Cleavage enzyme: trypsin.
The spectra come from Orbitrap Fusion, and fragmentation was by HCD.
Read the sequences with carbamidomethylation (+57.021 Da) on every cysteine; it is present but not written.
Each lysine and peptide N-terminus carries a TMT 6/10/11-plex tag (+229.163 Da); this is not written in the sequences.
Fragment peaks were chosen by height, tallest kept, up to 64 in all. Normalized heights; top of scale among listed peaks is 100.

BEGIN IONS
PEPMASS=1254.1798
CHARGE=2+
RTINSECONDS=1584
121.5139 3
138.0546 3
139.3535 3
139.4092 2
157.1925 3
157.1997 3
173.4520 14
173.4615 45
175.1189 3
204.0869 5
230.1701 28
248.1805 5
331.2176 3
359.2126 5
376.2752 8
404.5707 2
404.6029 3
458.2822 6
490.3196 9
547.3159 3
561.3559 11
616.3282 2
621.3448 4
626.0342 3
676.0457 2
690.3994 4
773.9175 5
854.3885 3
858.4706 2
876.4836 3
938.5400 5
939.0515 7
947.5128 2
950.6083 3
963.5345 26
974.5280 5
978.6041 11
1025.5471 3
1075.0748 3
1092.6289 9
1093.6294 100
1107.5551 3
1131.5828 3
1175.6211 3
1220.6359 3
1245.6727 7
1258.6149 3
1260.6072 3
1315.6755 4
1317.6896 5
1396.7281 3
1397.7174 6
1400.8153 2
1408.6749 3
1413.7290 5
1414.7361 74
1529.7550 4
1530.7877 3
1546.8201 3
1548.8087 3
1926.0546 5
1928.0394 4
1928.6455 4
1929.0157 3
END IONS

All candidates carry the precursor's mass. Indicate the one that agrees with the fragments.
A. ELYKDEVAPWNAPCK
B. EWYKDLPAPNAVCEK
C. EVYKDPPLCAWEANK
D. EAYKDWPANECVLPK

Selected: C, EVYKDPPLCAWEANK.

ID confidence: firm, 99%
Fragment matches: y1 = 376.28; y2 = 490.32; y3 = 561.36; y4 = 690.40; y5 = 876.48; y6 = 947.51; y7 = 1107.56; y8 = 1220.64; y9 = 1317.69; y10 = 1414.74; y11 = 1529.76; y13^2+ = 1025.55; y14^2+ = 1075.07; b1 = 359.21; b2 = 458.28; b3 = 621.34; b4 = 978.60; b5 = 1093.63; b8 = 1400.82; y5-H2O = 858.47; y10-H2O = 1396.73; y10-NH3 = 1397.72; b12-H2O = 1929.02; a1 = 331.22; a4 = 950.61; precursor-NH3^2+ = 1245.67; tag ion = 230.17